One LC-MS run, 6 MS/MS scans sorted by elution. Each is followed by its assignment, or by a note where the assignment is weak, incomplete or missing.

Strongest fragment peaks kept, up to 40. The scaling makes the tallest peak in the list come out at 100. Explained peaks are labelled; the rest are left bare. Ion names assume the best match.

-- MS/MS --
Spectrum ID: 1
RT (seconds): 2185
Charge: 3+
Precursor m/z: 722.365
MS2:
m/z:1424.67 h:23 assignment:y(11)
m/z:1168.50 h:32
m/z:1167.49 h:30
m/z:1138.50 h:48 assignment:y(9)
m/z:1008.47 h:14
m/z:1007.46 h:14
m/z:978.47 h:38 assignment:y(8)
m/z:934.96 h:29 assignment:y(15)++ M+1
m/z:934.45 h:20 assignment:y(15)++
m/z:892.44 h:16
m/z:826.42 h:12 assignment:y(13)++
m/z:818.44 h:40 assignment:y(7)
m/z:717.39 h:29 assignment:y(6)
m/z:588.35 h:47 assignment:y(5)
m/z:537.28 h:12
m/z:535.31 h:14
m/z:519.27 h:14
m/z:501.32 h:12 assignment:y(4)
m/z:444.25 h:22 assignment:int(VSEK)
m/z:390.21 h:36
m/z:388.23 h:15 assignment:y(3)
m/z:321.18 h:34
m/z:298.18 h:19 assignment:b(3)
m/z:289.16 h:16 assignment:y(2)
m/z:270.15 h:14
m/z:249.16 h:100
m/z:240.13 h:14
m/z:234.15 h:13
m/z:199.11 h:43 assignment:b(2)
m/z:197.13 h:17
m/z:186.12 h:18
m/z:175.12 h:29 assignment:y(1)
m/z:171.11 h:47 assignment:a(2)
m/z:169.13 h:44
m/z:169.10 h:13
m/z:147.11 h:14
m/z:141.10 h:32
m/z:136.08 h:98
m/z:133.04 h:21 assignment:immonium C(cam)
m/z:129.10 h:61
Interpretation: TPVSEKVTK(+57.02)C(+57.02)C(+57.02)TESLVNR, probability 65% / TPVSEK(+57.02)VTKC(+57.02)C(+57.02)TESLVNR, probability 5%
The doubt is over which residue is modified.

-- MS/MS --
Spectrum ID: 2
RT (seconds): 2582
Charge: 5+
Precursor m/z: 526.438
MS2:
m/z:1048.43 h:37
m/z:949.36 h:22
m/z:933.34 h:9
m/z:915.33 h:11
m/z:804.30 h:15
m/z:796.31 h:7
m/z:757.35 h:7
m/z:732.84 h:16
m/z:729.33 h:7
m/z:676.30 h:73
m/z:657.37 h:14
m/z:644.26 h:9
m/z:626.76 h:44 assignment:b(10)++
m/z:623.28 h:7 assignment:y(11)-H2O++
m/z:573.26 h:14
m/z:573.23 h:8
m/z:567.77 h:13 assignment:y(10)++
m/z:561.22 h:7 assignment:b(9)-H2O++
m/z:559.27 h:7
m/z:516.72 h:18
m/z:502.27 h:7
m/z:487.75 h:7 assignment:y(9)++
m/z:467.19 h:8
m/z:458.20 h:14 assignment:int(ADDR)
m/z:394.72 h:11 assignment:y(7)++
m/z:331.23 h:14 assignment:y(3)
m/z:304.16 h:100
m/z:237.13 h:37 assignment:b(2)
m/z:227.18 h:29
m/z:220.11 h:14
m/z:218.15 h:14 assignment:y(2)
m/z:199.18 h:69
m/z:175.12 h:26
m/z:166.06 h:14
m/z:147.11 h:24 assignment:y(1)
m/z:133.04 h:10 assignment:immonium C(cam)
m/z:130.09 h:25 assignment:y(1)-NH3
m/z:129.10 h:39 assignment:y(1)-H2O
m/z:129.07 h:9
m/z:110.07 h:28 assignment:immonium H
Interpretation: VHKEC(+57.02)C(+57.02)H(+15.99)GDLLEC(+57.02)ADDRADLAK, probability 35%

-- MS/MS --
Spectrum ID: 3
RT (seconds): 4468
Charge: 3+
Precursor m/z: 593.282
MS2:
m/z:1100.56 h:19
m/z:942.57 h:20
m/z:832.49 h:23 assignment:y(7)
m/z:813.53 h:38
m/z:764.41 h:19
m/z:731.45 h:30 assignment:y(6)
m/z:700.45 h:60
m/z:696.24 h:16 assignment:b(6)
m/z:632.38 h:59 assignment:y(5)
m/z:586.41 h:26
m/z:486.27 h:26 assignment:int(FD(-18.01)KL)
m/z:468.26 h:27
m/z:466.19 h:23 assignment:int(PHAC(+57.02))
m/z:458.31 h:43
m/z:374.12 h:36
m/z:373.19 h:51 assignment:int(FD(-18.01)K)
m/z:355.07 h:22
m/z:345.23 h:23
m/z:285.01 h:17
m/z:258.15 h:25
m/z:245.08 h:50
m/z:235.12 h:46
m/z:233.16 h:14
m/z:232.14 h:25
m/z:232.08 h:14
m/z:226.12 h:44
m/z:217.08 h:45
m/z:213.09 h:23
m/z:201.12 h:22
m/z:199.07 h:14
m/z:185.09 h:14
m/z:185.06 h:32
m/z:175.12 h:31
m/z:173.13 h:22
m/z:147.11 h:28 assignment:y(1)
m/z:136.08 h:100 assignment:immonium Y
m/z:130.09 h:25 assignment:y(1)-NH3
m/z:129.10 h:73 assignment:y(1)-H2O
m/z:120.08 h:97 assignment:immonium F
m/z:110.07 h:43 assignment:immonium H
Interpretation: DDPHAC(+57.02)YSTVFD(-18.01)KLK, probability 35%

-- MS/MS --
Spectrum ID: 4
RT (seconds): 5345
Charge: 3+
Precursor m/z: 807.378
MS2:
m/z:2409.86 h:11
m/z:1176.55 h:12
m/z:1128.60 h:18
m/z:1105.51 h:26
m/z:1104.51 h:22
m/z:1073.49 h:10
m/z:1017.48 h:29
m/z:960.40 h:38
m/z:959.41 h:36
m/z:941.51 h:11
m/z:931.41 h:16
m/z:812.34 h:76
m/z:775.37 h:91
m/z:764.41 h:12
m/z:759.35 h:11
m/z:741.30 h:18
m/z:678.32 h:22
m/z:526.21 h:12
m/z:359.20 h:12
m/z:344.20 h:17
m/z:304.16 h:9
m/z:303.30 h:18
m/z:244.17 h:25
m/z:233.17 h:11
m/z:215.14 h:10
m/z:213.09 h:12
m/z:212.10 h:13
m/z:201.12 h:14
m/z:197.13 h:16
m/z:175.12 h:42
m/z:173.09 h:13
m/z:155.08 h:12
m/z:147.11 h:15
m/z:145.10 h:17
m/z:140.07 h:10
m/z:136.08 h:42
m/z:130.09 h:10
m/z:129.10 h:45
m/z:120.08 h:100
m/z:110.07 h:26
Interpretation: no reliable match

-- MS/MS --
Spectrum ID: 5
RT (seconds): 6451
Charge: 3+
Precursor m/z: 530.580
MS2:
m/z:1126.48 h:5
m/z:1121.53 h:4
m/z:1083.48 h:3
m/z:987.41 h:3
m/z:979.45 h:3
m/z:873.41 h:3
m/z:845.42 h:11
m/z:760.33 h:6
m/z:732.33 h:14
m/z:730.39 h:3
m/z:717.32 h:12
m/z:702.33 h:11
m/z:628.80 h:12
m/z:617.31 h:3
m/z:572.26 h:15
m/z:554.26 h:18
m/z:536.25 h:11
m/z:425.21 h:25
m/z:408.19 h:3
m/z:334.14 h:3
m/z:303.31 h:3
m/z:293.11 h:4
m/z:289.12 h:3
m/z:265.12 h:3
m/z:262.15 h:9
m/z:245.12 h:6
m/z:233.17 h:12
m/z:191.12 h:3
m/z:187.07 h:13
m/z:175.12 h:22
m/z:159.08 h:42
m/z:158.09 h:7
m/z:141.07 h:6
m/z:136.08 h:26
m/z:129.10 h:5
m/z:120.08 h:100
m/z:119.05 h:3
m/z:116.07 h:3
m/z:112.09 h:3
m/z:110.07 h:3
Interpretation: no confident match

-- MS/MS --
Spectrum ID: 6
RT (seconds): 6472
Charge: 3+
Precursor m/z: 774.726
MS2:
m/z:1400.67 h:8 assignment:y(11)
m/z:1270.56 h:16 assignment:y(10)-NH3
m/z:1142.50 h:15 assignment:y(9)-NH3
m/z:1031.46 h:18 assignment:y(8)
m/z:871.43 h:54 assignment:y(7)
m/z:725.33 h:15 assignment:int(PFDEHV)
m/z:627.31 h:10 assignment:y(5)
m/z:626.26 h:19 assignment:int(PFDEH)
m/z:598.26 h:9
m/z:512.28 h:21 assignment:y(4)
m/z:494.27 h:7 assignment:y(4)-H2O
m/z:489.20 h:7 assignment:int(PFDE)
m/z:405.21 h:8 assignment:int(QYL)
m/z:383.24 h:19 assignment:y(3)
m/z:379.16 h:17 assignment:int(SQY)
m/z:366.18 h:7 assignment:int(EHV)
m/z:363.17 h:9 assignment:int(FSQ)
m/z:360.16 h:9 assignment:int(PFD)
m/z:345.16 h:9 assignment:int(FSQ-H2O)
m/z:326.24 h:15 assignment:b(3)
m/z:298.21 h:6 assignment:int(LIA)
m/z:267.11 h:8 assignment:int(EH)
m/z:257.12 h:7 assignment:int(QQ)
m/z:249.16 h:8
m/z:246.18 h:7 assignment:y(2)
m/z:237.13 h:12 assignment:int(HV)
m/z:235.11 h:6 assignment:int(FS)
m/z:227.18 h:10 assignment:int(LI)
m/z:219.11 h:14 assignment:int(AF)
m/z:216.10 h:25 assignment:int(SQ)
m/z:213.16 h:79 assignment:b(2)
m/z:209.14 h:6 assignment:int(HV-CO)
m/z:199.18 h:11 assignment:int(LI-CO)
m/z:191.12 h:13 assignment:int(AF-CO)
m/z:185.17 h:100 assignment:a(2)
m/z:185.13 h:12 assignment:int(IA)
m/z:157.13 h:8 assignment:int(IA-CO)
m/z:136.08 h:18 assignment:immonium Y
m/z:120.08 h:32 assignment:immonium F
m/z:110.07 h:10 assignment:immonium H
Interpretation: VLIAFSQYLQQC(+57.02)PFDEHVK, probability 99%

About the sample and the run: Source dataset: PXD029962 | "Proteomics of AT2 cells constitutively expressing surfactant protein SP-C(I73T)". Taxonomy: Mus musculus. Sample details: strain: C57BL/6J; material: isolated lung alveolar type 2 cells; genotype: Sftpc I73T knock-in with Emc3 deletion in AT2 cells (I73T/CreERT;Emc3 flox/flox). The peptides come from proteins digested with trypsin. Instrument: Q Exactive HF (fragmentation by HCD).